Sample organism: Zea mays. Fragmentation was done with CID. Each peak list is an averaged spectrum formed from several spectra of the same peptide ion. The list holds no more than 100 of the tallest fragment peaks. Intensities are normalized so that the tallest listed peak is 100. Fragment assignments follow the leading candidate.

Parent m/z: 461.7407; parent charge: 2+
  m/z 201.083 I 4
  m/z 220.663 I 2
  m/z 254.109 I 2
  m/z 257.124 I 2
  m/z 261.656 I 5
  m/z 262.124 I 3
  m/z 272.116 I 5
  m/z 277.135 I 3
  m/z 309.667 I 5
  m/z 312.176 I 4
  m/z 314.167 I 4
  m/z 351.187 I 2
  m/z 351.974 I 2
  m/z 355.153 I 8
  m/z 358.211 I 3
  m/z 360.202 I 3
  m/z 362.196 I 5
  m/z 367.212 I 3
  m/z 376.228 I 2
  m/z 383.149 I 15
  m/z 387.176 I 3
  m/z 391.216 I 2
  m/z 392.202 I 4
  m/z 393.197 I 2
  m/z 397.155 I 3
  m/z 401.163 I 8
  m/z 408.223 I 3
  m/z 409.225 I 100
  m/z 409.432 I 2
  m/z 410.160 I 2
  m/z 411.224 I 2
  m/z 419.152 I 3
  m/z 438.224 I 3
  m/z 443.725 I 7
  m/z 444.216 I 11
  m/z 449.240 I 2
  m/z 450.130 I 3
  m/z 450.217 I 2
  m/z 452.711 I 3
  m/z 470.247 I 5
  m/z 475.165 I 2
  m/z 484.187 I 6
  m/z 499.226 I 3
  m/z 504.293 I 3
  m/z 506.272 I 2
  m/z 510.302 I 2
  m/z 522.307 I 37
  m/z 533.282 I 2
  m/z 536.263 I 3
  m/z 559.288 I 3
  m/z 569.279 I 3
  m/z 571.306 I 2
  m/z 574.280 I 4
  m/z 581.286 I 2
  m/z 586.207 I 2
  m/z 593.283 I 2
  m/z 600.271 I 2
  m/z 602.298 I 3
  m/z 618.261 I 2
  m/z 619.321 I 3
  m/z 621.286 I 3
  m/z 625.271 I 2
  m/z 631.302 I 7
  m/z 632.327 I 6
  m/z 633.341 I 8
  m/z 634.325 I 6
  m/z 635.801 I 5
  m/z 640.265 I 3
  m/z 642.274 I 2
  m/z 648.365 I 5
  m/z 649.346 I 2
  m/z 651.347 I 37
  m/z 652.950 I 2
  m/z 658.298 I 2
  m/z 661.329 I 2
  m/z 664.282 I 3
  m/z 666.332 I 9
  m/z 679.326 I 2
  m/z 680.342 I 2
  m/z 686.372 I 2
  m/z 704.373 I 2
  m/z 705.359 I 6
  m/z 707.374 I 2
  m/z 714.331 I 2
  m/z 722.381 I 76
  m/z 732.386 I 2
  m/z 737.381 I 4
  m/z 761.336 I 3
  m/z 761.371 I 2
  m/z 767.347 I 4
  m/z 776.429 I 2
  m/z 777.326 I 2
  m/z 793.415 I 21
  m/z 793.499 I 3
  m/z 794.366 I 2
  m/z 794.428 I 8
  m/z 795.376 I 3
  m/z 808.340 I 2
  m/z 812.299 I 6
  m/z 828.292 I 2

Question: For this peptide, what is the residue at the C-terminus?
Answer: Arginine, symbol R.

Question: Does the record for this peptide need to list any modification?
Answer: No.

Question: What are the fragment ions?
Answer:
201.083,b2+
254.109,b3-H2O+
261.656,y4++
272.116,b3+
312.176,y2+
314.167,int AEL
383.149,b4-H2O+
391.216,y3-H2O+
392.202,y3-NH3+
401.163,b4+
409.225,y3+
504.293,y4-H2O+
522.307,y4+
593.283,b6-H2O+
633.341,y5-H2O+
634.325,y5-NH3+
651.347,y5+
704.373,y6-H2O+
705.359,y6-NH3+
722.381,y6+
793.415,y7+
794.428,y7+ M+1

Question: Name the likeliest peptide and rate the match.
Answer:
  EAAELPHR (prob. 99%)

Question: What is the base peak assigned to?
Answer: m/z 409.225 = y3+; the last 3 residues (PHR), charge 1+.